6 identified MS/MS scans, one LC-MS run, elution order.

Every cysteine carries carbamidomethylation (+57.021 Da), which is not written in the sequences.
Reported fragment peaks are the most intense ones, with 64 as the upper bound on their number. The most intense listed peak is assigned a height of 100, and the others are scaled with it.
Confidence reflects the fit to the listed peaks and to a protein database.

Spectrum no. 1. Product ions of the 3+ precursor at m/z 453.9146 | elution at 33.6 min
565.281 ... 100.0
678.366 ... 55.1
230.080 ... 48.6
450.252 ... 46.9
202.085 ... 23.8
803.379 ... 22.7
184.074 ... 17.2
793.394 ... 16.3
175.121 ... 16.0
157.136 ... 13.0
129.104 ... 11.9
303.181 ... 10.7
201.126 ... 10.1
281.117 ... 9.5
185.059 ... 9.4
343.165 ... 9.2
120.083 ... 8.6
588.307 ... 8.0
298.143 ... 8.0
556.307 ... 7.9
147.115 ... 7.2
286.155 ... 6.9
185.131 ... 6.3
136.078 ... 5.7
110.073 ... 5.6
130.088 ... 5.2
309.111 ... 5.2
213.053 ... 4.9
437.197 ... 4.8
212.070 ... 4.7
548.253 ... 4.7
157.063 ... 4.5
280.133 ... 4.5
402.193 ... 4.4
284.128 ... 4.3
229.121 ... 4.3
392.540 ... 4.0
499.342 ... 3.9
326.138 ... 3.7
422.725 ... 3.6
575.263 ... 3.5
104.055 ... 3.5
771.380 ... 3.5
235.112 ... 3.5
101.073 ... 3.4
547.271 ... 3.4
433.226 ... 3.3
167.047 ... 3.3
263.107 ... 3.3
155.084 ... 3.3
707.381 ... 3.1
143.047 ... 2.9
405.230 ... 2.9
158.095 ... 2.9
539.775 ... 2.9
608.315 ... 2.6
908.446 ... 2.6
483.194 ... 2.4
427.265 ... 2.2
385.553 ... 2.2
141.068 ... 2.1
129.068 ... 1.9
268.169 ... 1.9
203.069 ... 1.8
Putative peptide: IAPGIHYTM(ox)GGVK (0.90)
Formula: C61H98N16O17S
Assigned peaks: 104.055: imm. M, 110.073: imm. H, 129.104: y1-H2O, 130.088: y1-NH3, 136.078: imm. Y, 147.115: y1, 157.136: a2, 185.131: b2, 392.540: y11^3, 539.775: y10^2, 556.307: y11-CH4SO^2, 588.307: y11^2, 608.315: y6, 707.381: y7-CH4SO, 771.380: y7, 908.446: y8

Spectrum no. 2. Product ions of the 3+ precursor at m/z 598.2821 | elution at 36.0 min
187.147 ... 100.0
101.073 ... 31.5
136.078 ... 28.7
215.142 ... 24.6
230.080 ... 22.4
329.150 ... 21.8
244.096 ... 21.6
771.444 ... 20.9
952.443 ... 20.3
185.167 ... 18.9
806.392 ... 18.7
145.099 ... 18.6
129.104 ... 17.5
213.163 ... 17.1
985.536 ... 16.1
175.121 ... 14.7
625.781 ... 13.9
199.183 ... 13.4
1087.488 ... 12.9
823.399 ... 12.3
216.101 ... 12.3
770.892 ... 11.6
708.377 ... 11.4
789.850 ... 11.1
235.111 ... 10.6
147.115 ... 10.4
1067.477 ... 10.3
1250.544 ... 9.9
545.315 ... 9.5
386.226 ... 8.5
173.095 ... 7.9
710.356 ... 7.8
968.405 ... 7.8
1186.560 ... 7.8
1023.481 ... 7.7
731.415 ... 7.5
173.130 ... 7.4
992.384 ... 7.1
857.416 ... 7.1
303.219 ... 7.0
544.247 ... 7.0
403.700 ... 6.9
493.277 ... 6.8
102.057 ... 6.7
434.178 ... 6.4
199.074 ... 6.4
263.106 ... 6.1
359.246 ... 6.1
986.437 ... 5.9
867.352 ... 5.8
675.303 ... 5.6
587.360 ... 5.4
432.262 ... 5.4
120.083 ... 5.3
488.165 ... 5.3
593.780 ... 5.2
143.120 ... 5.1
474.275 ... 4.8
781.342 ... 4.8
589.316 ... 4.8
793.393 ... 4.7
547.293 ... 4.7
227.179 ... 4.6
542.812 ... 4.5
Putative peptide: TLNDVYTEM(ox)YDEKR (0.99)
Formula: C76H117N19O29S
Protein: DUF1507 domain-containing protein (CKN69_11195, A0A2R8A1F9)
Position in protein: 79-92
Protein's organism: Carnobacterium divergens
Assigned peaks: 102.057: imm. E, 136.078: imm. Y, 175.121: y1, 187.147: a2, 215.142: b2, 303.219: y2, 329.150: int NDV, 432.262: y3, 544.247: y8^2, 547.293: y4, 593.780: y9-CH4SO^2, 625.781: y9^2, 710.356: y5, 781.342: y12-NH3^2, 789.850: y12^2, 793.393: y6-CH4SO, 986.437: y7, 1023.481: y8-CH4SO, 1087.488: y8, 1186.560: y9-CH4SO, 1250.544: y9

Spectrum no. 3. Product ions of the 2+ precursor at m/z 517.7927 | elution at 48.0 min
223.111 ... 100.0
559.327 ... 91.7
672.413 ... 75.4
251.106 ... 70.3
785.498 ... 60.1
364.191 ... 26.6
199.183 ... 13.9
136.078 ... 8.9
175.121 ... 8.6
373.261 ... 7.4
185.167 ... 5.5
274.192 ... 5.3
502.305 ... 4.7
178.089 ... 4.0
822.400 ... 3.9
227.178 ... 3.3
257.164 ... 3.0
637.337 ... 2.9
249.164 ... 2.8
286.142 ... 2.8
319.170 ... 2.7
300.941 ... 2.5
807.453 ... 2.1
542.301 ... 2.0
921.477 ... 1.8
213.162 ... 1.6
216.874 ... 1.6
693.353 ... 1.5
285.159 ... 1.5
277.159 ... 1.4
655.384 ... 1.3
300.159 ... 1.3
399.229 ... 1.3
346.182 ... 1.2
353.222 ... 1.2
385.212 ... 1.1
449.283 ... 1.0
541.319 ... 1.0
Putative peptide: LNGLFTDVR (0.90)
Formula: C46H75N13O14
Assigned peaks: 175.121: y1, 257.164: a3, 274.192: y2, 285.159: b3, 319.170: y5^2, 637.337: y5, 807.453: y7, 921.477: y8
Looks chimeric with: SYLIGEVVR [z=2] - 251.106: b2, 364.191: b3, 373.261: y3, 502.305: y4, 559.327: y5, 672.413: y6, 785.498: y7

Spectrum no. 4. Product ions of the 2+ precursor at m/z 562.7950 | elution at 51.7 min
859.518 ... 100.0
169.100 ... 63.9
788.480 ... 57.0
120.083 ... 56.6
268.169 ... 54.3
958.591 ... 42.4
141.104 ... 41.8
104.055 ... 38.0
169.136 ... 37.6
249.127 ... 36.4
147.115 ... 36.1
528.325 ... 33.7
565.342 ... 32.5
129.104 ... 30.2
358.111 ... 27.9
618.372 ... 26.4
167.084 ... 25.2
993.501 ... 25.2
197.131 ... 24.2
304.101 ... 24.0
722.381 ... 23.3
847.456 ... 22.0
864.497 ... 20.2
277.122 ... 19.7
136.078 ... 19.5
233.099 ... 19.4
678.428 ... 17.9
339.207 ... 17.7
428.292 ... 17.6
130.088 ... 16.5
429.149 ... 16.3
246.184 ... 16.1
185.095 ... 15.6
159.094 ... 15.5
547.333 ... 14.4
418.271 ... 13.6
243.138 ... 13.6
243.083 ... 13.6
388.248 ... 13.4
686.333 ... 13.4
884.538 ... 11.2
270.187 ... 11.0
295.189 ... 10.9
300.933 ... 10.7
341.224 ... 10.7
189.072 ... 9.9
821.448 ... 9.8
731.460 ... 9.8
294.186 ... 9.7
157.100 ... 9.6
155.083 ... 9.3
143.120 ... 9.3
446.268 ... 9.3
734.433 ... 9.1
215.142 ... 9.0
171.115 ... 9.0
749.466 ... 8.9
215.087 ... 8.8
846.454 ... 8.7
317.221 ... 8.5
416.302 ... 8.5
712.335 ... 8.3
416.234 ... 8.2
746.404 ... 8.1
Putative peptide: EMDALFTAVK (0.99)
Formula: C50H81N11O16S
Protein: Tyrosine recombinase XerC (xerC, A0A5F0MRT4)
Position in protein: 117-126
Protein's organism: Carnobacterium divergens
Assigned peaks: 104.055: imm. M, 120.083: imm. F, 129.104: y1-H2O, 130.088: y1-NH3, 147.115: y1, 233.099: a2, 243.083: b2-H2O, 246.184: y2, 317.221: y3, 358.111: b3-H2O, 418.271: y4, 429.149: b4-H2O, 547.333: y5-H2O, 565.342: y5, 678.428: y6, 731.460: y7-H2O, 749.466: y7, 864.497: y8

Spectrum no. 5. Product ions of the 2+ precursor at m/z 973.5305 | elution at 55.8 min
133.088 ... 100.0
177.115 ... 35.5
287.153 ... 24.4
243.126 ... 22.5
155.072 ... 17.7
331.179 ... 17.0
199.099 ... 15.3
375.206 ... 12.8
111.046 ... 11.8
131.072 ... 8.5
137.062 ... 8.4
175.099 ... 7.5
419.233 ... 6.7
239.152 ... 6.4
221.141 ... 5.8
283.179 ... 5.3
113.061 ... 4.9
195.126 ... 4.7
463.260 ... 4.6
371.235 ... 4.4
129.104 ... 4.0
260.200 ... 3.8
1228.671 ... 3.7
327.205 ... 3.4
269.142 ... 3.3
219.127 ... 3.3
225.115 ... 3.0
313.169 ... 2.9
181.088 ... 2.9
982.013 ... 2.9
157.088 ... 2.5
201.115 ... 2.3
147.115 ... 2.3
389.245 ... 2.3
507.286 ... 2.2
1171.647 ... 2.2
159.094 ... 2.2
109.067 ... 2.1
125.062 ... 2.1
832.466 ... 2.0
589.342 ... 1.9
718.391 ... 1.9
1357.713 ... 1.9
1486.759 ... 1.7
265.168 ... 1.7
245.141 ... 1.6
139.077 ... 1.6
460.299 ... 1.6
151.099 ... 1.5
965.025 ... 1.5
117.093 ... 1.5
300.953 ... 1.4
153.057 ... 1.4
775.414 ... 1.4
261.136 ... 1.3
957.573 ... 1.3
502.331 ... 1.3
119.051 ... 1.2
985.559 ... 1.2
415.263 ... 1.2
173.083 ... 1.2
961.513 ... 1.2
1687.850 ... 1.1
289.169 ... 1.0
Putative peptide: KAFLEEGPIEGSWIELK (0.90)
Formula: C91H140N20O27
Assigned peaks: 129.104: y1-H2O, 147.115: y1, 159.094: imm. W, 260.200: y2, 371.235: y3-H2O, 389.245: y3, 460.299: b4, 502.331: y4, 589.342: b5, 718.391: b6, 775.414: b7, 832.466: y7, 961.513: y8, 965.025: parent-NH3^2, 985.559: b9, 1171.647: y10, 1228.671: y11, 1357.713: y12, 1486.759: y13

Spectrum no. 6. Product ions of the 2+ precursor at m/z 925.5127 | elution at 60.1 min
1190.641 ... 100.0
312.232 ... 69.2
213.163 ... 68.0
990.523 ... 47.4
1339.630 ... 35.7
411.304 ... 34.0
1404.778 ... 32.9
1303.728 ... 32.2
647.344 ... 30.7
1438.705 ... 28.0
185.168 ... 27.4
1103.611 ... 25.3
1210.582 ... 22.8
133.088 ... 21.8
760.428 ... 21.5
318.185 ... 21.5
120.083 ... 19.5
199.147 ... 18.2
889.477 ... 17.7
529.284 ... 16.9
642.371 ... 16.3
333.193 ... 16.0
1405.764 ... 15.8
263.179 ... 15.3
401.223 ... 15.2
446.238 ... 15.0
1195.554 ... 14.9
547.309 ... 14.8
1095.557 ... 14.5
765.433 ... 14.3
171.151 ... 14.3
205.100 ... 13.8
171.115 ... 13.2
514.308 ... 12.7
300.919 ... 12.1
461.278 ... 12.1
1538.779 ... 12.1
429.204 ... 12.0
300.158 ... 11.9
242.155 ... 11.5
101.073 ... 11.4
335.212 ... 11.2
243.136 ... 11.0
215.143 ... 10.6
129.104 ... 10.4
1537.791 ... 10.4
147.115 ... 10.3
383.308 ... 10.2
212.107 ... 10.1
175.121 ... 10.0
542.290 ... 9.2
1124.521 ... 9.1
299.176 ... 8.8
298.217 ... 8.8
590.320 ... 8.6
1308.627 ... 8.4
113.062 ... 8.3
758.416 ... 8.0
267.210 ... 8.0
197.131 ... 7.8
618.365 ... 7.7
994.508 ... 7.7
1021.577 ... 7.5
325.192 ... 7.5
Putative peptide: FGLQTISLTELGENSLK (0.99)
Formula: C82H136N20O28
Protein: RpiR family transcriptional regulator (CKN69_05710, A0A7Z8D0W2)
Position in protein: 203-219
Protein's organism: Carnobacterium divergens
Assigned peaks: 101.073: imm. Q, 120.083: imm. F, 129.104: y1-H2O, 147.115: y1, 205.100: b2, 299.176: int GLQ, 300.158: int ELG, 318.185: b3, 429.204: int ELGE, 461.278: y4, 529.284: b5-H2O, 590.320: y5, 642.371: b6-H2O, 647.344: y6, 758.416: y14-NH3^2, 760.428: y7, 889.477: y8, 990.523: y9, 1103.611: y10, 1190.641: y11, 1303.728: y12, 1404.778: y13

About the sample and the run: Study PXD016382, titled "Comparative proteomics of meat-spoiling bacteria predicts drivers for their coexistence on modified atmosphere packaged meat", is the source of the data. Experimental condition: material: bacterial cells; medium: meat simulation medium; time: exponential growth phase. The sample was digested using trypsin. MS2 spectra: HCD, acquired on Q Exactive HF-X.